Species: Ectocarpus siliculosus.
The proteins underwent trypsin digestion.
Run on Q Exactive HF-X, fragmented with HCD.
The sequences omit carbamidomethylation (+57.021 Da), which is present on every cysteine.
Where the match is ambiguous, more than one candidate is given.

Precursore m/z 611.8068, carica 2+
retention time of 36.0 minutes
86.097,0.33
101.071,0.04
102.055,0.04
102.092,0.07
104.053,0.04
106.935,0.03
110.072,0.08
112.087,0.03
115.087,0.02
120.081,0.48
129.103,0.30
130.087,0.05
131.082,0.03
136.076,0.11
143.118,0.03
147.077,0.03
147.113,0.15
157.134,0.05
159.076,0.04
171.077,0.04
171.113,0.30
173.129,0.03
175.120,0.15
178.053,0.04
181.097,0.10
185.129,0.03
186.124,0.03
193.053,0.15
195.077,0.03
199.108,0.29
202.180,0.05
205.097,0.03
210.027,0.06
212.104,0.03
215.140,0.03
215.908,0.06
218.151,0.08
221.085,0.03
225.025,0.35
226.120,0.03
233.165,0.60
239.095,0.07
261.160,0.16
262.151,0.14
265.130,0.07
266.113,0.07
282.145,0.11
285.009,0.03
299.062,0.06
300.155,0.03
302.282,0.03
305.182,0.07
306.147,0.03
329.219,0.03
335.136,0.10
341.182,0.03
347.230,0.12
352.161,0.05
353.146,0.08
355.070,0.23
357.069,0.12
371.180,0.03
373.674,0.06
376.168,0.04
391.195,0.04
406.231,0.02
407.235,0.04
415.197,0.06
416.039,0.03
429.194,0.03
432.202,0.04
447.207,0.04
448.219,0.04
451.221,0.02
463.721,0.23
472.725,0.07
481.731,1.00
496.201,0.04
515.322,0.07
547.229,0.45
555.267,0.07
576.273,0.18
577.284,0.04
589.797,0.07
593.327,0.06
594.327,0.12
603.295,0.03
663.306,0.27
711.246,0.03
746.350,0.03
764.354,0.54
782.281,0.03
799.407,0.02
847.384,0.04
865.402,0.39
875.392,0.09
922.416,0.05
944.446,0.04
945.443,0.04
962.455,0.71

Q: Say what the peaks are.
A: 175.120 (y1+ +R); 262.151 (y2+ +S); 391.195 (y3+ +E); 576.273 (y5+ +GQ); 663.306 (y6+ +S); 764.354 (y7+ +T); 865.402 (y8+ +T); 962.455 (y9+ +P); 481.731 (y9++); 555.267 (y10++ +F); 261.160 (b2+ +LF); 746.350 (y7-H2O+); 373.674 (y7-H2O++); 847.384 (y8-H2O+); 472.725 (y9-H2O++); 944.446 (b9-NH3+); 233.165 (a2+); 603.295 (precursor-NH3++); 171.113 (internal-PT-CO); 181.097 (internal-PT-H2O); 199.108 (internal-PT); 282.145 (internal-PTT-H2O); 300.155 (internal-PTT); 86.097 (immonium L/I); 101.071 (immonium Q); 102.055 (immonium E); 112.087 (immonium R-NH3); 120.081 (immonium F); 945.443 (b9-NH3+ M+1)

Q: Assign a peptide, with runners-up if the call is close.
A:
#1 LFPTTSGQESR (secure)